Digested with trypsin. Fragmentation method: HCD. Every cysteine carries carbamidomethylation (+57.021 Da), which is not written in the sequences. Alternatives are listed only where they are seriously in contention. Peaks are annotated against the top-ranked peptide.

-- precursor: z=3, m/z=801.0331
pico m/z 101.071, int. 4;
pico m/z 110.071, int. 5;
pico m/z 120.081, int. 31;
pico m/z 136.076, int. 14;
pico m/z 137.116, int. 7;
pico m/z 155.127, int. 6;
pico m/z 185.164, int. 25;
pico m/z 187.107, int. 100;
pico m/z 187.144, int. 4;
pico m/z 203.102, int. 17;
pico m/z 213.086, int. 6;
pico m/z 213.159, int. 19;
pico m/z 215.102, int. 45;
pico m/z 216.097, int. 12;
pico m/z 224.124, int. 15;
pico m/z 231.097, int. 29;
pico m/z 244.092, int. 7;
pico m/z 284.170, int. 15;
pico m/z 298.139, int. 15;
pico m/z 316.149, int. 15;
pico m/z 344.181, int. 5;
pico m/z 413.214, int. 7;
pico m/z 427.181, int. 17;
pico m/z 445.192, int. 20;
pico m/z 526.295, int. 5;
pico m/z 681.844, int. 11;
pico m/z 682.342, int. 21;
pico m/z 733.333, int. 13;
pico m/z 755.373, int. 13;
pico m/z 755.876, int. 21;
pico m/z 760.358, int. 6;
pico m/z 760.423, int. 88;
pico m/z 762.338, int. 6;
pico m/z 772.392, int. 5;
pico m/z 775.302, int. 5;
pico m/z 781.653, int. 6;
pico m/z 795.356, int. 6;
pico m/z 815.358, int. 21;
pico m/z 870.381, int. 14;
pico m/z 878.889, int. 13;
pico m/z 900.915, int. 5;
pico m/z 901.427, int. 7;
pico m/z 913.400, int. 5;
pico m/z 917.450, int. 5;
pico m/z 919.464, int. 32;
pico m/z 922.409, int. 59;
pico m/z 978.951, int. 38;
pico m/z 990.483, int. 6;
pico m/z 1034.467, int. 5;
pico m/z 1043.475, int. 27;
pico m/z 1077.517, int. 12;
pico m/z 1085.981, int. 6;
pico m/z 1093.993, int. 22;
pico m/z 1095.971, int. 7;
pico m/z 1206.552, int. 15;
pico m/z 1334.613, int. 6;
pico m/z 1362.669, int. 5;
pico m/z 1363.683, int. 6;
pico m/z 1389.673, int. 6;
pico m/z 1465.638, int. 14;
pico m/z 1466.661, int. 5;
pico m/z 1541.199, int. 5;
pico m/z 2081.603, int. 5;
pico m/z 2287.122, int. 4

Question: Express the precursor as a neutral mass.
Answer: Using (m/z − 1.00728) × 3, the mass is 2400.077 Da.

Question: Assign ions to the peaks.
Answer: 101.071 immonium Q, 110.071 immonium H, 120.081 immonium F, 136.076 immonium Y, 187.107 a2, 203.102 internal-TE-CO, 213.086 internal-TE-H2O, 215.102 b2, 216.097 internal-SQ, 231.097 internal-TE, 284.170 y2, 298.139 b3-H2O, 316.149 b3, 344.181 internal-TEL, 413.214 y3, 427.181 b4-H2O, 445.192 b4, 526.295 y4, 733.333 y12^2, 795.356 precursor-NH3^3, 870.381 y14-NH3^2, 878.889 y14^2, 913.400 y15-H2O^2, 922.409 y15^2, 978.951 y16^2, 990.483 y8, 1034.467 y17-H2O^2, 1043.475 y17^2, 1077.517 y9, 1093.993 y18^2, 1206.552 y10, 1334.613 y11, 1465.638 y12

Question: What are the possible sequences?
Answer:
- DVTELSQYMQESTSEFLEHK - 99%